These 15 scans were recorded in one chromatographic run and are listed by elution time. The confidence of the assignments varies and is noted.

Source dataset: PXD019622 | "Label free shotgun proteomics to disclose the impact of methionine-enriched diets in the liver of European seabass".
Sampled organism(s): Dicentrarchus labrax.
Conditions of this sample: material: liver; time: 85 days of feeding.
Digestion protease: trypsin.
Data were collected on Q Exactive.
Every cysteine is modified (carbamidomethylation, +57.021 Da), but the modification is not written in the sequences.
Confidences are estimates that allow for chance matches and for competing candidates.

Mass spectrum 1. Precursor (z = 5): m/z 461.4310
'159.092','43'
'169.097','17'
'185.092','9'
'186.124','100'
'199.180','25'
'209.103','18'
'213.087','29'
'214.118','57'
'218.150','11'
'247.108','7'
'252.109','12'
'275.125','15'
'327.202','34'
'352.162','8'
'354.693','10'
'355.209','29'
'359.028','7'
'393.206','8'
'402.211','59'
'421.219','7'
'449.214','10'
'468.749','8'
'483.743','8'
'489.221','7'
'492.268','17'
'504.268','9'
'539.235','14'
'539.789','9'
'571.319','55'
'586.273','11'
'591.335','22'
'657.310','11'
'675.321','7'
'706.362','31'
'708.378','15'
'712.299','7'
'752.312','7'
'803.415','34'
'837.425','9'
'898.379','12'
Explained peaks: imm(W) at 159.092, int. PD-CO at 185.092, a2 at 186.124, int. HA at 209.103, int. PD at 213.087, b2 at 214.118, y2 at 218.150, int. NH at 252.109, int. HH at 275.125, b3 at 327.202, int. DVH at 352.162, y3 at 355.209, y7-H2O 2+ at 393.206, y7 2+ at 402.211, int. PDVH at 449.214, y8 2+ at 483.743, int. DVHH at 489.221, y4 at 492.268, int. PDVHH at 586.273, y5 at 591.335, int. PDVHHA at 657.310, y6 at 706.362, y7 at 803.415
Candidate peptides:
1) NVIIWGNHSSTQYPDVHHAK	90%

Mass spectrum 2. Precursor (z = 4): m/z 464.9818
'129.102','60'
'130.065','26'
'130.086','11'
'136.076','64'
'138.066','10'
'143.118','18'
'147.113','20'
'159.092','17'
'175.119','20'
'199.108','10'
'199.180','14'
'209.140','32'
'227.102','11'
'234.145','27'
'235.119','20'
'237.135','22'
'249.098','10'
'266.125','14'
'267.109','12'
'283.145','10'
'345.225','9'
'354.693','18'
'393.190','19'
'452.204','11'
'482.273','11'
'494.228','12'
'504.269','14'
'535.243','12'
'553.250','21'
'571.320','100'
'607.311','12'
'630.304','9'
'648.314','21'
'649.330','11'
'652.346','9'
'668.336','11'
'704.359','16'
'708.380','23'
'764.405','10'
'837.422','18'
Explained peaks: imm(W) at 159.092, y1 at 175.119, b3 at 266.125, y3 at 345.225, y6 2+ at 354.693, b4 at 452.204, y9 2+ at 504.269, b5-H2O at 535.243, b5 at 553.250, y5 at 571.320, y6 at 708.380, y7 at 837.422
Candidate peptides:
1) AGHWTPEAAVEHPEAVR	99%

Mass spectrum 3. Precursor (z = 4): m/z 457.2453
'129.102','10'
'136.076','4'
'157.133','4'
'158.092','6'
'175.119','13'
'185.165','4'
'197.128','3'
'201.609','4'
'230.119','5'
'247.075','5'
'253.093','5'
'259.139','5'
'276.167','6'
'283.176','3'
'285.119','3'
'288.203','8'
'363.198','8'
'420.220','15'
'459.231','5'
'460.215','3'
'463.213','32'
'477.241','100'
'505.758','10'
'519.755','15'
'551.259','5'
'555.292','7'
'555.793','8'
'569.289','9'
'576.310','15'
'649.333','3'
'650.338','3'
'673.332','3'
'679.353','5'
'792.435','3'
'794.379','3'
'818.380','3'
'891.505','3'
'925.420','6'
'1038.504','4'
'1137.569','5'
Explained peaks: y1-NH3 at 158.092, y1 at 175.119, y4-H2O 2+ at 201.609, y5-H2O 2+ at 230.119, b2 at 247.075, int. HD at 253.093, y2-NH3 at 259.139, y2 at 276.167, y3 at 363.198, y4 at 420.220, y5-H2O at 459.231, y5-NH3 at 460.215, b8 2+ at 463.213, y5 at 477.241, b9 2+ at 519.755, b10 2+ at 569.289, y6 at 576.310, b6 at 673.332, b8 at 925.420, b9 at 1038.504, b10 at 1137.569
Candidate peptides:
1) MDKGQIHDIVLVGGSTR	99%

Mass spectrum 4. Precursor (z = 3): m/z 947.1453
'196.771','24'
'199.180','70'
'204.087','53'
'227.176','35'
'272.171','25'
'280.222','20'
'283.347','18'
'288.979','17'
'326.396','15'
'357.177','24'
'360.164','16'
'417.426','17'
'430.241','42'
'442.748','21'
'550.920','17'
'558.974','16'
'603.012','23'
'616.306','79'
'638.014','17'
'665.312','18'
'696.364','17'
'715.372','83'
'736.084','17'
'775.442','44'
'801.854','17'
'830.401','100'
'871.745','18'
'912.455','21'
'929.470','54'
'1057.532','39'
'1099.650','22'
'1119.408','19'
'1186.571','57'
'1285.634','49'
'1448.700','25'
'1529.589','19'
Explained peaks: a2 at 199.180, b2 at 227.176, y2 at 272.171, int. VEQ at 357.177, y4 at 430.241, y6 at 616.306, b13 2+ at 696.364, y7 at 715.372, b7-H2O at 775.442, y8 at 830.401, y9 at 929.470, y10 at 1057.532, y11 at 1186.571, y12 at 1285.634, y13 at 1448.700
Candidate peptides:
1) IITAEKHPDADSLYVEQVDVGEASPR	90%

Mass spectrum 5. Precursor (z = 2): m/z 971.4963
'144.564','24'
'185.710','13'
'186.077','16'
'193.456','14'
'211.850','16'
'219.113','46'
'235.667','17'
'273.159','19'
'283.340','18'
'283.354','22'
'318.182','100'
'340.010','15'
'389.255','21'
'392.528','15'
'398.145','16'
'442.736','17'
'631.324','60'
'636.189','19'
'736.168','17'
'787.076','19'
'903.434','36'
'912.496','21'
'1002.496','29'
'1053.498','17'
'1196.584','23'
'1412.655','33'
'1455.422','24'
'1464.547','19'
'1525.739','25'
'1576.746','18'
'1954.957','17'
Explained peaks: b2 at 219.113, b3 at 318.182, y6 at 631.324, y9 at 903.434, y10 at 1002.496, y12 at 1196.584, y14 at 1412.655, y15 at 1525.739
Candidate peptides:
1) FAVVITDGHVTGNPCGGIK	90%

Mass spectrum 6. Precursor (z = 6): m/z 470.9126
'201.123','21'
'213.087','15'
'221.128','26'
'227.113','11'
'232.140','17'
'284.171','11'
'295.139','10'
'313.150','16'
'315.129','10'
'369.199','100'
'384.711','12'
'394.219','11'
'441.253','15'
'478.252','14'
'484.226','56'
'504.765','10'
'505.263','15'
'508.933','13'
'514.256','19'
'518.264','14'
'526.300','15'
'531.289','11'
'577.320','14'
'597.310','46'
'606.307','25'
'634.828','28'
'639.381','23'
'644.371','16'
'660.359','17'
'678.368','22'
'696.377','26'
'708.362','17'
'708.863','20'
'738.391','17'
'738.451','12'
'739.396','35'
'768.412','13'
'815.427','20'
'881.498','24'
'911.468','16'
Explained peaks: int. VT at 201.123, int. PD at 213.087, b2-NH3 at 227.113, y2 at 232.140, int. PSQ-H2O at 295.139, int. PSQ at 313.150, y3 at 369.199, b4 at 478.252, y4 at 484.226, y9 2+ at 504.765, b9 2+ at 514.256, b13 3+ at 518.264, b5 at 577.320, y5 at 597.310, b11 2+ at 634.828, b6-H2O at 660.359, b6 at 678.368, y6 at 696.377, b12 2+ at 708.362, b12 2+ isotope at 708.863, b7 at 815.427, y8 at 911.468
Candidate peptides:
1) SRPHVTHPDIQFHFLPSQVIDHGR	99%

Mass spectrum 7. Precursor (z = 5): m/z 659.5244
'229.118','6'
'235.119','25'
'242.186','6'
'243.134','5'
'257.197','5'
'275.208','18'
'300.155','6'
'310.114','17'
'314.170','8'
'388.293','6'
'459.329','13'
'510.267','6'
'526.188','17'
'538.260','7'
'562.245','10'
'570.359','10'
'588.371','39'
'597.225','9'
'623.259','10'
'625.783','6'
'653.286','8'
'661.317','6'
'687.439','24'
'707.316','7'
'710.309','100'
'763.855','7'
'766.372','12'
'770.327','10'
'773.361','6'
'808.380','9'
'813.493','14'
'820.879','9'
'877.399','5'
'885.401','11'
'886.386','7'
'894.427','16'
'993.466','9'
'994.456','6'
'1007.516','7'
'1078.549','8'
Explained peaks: int. VE at 229.118, int. PH at 235.119, int. IK at 242.186, int. LE at 243.134, y2-H2O at 257.197, y2 at 275.208, int. VEA at 300.155, int. HGD at 310.114, int. EAI at 314.170, y3 at 388.293, y4 at 459.329, a5 at 510.267, b5 at 538.260, y5-H2O at 570.359, y5 at 588.371, int. PHLCD at 623.259, y6 at 687.439, b7 at 710.309, int. PHLCDF at 770.327
Candidate peptides:
1) LASEHGDPHLCDFLETHYLNEQVEAIKK	90%

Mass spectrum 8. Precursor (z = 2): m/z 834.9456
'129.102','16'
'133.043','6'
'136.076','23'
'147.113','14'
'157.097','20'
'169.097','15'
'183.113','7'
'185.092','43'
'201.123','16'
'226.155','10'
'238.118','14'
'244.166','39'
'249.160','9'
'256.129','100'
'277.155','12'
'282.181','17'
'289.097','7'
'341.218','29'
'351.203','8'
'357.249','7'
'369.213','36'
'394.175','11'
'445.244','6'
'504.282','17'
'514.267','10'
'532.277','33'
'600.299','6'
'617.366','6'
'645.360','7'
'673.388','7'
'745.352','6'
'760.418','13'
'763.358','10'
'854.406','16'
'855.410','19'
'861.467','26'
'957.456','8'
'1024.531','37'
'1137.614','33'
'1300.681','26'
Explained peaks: y1-H2O at 129.102, imm(Y) at 136.076, y1 at 147.113, a2 at 157.097, int. PA at 169.097, b2 at 185.092, y2-H2O at 226.155, b3-H2O at 238.118, y2 at 244.166, int. LY-CO at 249.160, b3 at 256.129, int. LY at 277.155, int. PAL at 282.181, a4 at 341.218, b4-H2O at 351.203, y3 at 357.249, b4 at 369.213, int. PALY at 445.244, a5 at 504.282, b5-H2O at 514.267, b5 at 532.277, a6 at 617.366, b6 at 645.360, y7 at 673.388, y8 at 760.418, y9 at 861.467, y10 at 1024.531, y11 at 1137.614, y12 at 1300.681
Candidate peptides:
1) SPALYIYTSGTTGLPK	99%

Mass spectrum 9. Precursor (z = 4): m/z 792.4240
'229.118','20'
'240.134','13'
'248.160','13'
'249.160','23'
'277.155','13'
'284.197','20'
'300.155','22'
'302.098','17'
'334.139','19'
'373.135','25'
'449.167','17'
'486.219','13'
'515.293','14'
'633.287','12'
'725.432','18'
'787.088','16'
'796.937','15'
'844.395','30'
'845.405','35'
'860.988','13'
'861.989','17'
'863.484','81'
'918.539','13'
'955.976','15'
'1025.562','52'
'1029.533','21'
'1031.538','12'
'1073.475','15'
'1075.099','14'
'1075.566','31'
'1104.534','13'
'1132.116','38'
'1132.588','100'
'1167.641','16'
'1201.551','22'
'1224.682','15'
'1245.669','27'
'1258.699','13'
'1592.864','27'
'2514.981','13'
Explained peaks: int. DAL at 300.155, int. GED at 302.098, int. FGE at 334.139, int. GEDA at 373.135, int. FGED at 449.167, y15 2+ at 796.937, y16 2+ at 860.988, y8 at 863.484, y19 2+ at 1025.562, y20 2+ at 1075.099, y10 at 1075.566, y21 2+ at 1132.116, y11 at 1132.588, y22 2+ at 1167.641, y12 at 1245.669, y15 at 1592.864
Candidate peptides:
1) SIFGEDALANVSIEKPIHLGPDAPVNGHIR	90%

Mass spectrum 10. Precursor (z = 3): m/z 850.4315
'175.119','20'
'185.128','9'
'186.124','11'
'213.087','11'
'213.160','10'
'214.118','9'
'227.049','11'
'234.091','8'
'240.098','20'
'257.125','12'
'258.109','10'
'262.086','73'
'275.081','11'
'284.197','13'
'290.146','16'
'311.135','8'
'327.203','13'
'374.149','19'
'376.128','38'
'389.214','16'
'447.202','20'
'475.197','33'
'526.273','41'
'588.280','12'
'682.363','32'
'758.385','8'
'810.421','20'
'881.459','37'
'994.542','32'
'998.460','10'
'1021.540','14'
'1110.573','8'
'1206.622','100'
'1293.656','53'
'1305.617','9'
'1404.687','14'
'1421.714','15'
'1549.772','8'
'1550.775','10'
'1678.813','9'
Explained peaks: y1 at 175.119, int. AL at 185.128, int. NV-CO at 186.124, int. PD at 213.087, int. VL at 213.160, int. NV at 214.118, a2 at 234.091, int. EQ-H2O at 240.098, int. QQ at 257.125, int. EQ at 258.109, b2 at 262.086, int. CN at 275.081, int. LVA at 284.197, y2 at 290.146, int. NVL at 327.203, int. CNV at 374.149, b3 at 376.128, y3 at 389.214, a4 at 447.202, b4 at 475.197, y4 at 526.273, b5 at 588.280, y6 at 682.363, b7 at 758.385, y7 at 810.421, y8 at 881.459, y9 at 994.542, y11 at 1206.622, y12 at 1293.656, y13-NH3 at 1404.687, y13 at 1421.714, y14 at 1549.772, y14 isotope at 1550.775, y15 at 1678.813
Candidate peptides:
1) TCNVLVALEQQSPDIAQGVHVDR	99%

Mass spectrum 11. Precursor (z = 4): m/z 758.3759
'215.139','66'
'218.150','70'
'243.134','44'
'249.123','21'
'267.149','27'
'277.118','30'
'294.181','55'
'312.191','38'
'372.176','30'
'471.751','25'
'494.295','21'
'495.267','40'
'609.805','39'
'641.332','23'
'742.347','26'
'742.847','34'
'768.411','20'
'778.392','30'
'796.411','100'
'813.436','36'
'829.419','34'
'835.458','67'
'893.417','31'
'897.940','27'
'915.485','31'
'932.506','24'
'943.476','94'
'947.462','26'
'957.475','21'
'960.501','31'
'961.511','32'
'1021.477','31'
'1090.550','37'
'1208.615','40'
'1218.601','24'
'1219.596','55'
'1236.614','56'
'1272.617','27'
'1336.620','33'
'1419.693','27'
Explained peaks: int. TL at 215.139, y2 at 218.150, int. FT at 249.123, int. FE at 277.118, int. PTL-H2O at 294.181, int. PTL at 312.191, b8-H2O 2+ at 471.751, y4 at 494.295, b4-NH3 at 495.267, b10-H2O 2+ at 609.805, y5 at 641.332, y12 2+ at 742.347, y12 2+ isotope at 742.847, y6 at 778.392, b7-NH3 at 796.411, b7 at 813.436, y7-CH4SO at 829.419, y7 at 893.417, y15 2+ at 897.940, a8 at 932.506, b8-NH3 at 943.476, b16-NH3 2+ at 947.462, y8-CH4SO at 957.475, b8 at 960.501, b8 isotope at 961.511, y8 at 1021.477, b9-NH3 at 1090.550, a10 at 1208.615, b10-H2O at 1218.601, b10-NH3 at 1219.596, b10 at 1236.614, y11-CH4SO at 1272.617, y11 at 1336.620, y12-CH4SO at 1419.693
Candidate peptides:
1) QVQRPGFFFEPTLFTDVQDHM[+15.9949]YIAK	90%

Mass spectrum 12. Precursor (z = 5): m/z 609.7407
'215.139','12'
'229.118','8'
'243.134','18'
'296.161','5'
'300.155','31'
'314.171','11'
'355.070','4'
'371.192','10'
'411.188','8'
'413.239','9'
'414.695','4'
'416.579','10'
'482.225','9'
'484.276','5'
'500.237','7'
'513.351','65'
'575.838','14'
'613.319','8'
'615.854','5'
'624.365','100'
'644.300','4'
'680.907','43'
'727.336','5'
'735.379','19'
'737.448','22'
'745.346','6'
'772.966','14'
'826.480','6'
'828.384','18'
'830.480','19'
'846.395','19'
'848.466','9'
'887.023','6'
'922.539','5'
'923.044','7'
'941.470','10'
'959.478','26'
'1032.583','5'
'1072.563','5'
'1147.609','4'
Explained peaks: int. TL at 215.139, int. LD at 229.118, int. LE at 243.134, int. LEA-H2O at 296.161, int. ALD at 300.155, int. LEA at 314.171, int. ALDA at 371.192, int. LDAI at 413.239, b9-H2O 2+ at 414.695, y11 3+ at 416.579, y4 at 513.351, y10 2+ at 575.838, y11-NH3 2+ at 615.854, y11 2+ at 624.365, b7 at 644.300, y12 2+ at 680.907, b8-H2O at 727.336, y13 2+ at 737.448, b8 at 745.346, y14 2+ at 772.966, y7 at 826.480, b9-H2O at 828.384, y15 2+ at 830.480, b9 at 846.395, y16 2+ at 887.023, y17 2+ at 922.539, y17 2+ isotope at 923.044, b10-H2O at 941.470, b10 at 959.478, b11 at 1072.563
Candidate peptides:
1) KEGNASGTTLLEALDAILPPARPTDKPLR	99%

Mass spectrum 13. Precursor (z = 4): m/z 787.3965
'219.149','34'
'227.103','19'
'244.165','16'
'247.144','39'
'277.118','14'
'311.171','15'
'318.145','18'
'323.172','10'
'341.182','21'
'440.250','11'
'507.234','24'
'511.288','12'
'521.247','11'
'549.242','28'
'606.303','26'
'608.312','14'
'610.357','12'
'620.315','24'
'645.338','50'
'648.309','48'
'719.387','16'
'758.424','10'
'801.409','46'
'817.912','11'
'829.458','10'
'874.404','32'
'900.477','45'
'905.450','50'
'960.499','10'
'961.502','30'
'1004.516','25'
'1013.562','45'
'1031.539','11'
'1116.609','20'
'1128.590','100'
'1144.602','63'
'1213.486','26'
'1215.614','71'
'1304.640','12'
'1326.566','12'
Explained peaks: a4 at 521.247, b4 at 549.242, a5 at 620.315, b5 at 648.309, y21 3+ at 801.409, b7 at 874.404, y8 at 961.502, y11 at 1304.640
Candidate peptides:
1) RDNYVPEVSALDQELIEVDPDTKEMLK	60%

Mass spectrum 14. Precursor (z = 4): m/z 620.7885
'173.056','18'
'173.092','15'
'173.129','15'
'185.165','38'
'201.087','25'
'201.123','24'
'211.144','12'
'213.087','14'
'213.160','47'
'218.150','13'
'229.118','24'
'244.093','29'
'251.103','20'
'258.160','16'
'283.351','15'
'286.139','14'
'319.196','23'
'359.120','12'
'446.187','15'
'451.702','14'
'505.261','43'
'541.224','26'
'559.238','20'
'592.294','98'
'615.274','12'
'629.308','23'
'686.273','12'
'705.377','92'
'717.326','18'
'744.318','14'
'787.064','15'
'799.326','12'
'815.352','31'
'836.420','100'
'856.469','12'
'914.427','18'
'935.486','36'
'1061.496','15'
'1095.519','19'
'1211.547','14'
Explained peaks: int. DG at 173.056, a2 at 173.092, int. VL-CO at 185.165, b2 at 201.087, y2-NH3 at 201.123, int. VL at 213.160, y2 at 218.150, int. LD at 229.118, int. DGA at 244.093, int. DVA at 286.139, y3 at 319.196, int. DGAD at 359.120, y5 at 505.261, b6-H2O at 541.224, b6 at 559.238, y6 at 592.294, y7 at 705.377, b8 at 744.318, b9 at 815.352, y8 at 836.420, b10 at 914.427, y9 at 935.486, y10 at 1095.519
Candidate peptides:
1) AEGSDVANAVLDGADCVMLSGETAK	99%

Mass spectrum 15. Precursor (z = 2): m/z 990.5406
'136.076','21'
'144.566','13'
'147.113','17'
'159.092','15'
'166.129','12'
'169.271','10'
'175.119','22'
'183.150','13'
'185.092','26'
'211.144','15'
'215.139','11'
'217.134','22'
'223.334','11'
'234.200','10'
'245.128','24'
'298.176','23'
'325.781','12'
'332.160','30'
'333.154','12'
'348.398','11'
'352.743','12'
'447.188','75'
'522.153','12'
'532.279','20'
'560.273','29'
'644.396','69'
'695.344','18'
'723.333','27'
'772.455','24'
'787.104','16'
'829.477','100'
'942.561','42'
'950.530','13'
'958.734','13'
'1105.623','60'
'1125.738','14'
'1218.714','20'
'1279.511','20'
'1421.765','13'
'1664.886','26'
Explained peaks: imm(Y) at 136.076, y1 at 147.113, int. LP-CO at 183.150, b2-H2O at 185.092, int. LP at 211.144, int. TL at 215.139, int. PF-CO at 217.134, int. PF at 245.128, b3-H2O at 298.176, int. PFS at 332.160, int. PFSD at 447.188, int. PFSDI at 560.273, y6 at 644.396, int. PFSDIY at 723.333, y8 at 772.455, y9 at 829.477, y10 at 942.561, y11 at 1105.623, y12 at 1218.714, y16 at 1664.886
Candidate peptides:
1) TTLPFSDIYIGGAPSSILK	90%